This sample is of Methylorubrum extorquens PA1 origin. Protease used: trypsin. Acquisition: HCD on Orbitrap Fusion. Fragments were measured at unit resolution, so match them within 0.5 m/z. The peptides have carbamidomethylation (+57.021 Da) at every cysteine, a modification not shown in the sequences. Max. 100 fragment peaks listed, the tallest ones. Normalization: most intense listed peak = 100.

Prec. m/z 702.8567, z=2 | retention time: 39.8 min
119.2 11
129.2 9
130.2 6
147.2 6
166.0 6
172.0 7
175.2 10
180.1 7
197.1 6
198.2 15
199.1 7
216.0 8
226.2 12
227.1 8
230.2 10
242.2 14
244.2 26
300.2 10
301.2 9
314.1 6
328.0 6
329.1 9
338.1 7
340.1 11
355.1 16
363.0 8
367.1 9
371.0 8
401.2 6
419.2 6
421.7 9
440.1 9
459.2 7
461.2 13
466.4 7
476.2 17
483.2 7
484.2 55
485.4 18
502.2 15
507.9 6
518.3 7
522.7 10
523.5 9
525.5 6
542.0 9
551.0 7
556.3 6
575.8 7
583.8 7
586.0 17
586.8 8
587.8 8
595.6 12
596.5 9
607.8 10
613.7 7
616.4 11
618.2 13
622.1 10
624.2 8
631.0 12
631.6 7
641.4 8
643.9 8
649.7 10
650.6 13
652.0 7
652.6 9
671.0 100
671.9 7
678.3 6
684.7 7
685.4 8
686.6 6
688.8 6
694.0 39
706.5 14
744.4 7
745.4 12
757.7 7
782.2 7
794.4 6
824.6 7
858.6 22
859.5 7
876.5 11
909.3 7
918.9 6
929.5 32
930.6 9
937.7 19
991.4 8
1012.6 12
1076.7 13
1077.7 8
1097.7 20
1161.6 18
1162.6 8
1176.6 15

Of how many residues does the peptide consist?
Number of residues: 13.

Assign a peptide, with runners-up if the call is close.
1) GSALM[Oxidation]ALEDKEPK	0.99

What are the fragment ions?
y1-18 129.2, y1 147.2, b3-18 198.2, b3 216.0, y2-18 226.2, y2 244.2, b5 476.2, y10(2+) 595.6, y5 616.4, y11(2+) 631.0, precursor-18(2+) 694.0, y6 745.4, y7 858.6, y7 isotope 859.5, a9 876.5, y8 929.5, y8 isotope 930.6, y9 1076.7, y9 isotope 1077.7, b11 1161.6, b11 isotope 1162.6

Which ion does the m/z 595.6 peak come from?
m/z 595.6, ion y10(2+), the last 10 residues (LMALEDKEPK), charge 2+.

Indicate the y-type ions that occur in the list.
y1, y2, y5, y6, y7, y8, y9, y10 and y11.

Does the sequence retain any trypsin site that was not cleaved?
1, located after K10.